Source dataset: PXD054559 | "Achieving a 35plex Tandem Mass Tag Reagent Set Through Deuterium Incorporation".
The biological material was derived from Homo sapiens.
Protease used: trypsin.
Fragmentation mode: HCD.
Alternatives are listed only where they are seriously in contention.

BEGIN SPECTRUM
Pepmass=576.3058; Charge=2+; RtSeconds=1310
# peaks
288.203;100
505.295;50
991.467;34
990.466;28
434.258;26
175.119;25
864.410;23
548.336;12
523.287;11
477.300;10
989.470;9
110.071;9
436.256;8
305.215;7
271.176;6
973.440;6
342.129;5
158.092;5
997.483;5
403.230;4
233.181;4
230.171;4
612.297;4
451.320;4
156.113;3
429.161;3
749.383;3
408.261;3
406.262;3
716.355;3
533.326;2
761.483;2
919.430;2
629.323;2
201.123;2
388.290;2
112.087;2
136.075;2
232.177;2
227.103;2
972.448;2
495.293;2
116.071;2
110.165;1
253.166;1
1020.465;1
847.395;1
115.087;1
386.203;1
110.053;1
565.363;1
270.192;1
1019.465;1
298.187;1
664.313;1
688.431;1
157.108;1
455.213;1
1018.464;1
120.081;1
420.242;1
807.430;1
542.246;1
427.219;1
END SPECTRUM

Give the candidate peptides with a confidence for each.
#1 [TMTpro]-MSPEDIR: 95%

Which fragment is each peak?
175.119 -> y1 +R; 288.203 -> y2 +I; 403.230 -> y3 +D; 629.323 -> y5 +PE; 716.355 -> y6 +S; 436.256 -> b1 +[TMTpro]-M; 523.287 -> b2 +S; 749.383 -> b4 +PE; 864.410 -> b5 +D; 157.108 -> y1-H2O; 158.092 -> y1-NH3; 270.192 -> y2-H2O; 271.176 -> y2-NH3; 386.203 -> y3-NH3; 612.297 -> y5-NH3; 408.261 -> a1; 495.293 -> a2; 227.103 -> internal-PE; 342.129 -> internal-PED; 429.161 -> internal-SPED; 455.213 -> internal-PEDI; 112.087 -> imm(R-NH3); 305.215 -> tag ion

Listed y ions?
y1, y2, y3, y5 and y6.

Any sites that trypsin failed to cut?
No missed cleavages.

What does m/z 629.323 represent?
Peak m/z 629.323 -> y5: the last 5 residues (PEDIR), charge 1+.

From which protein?
Mesothelin (MSLN, Q13421), residues 379 to 385.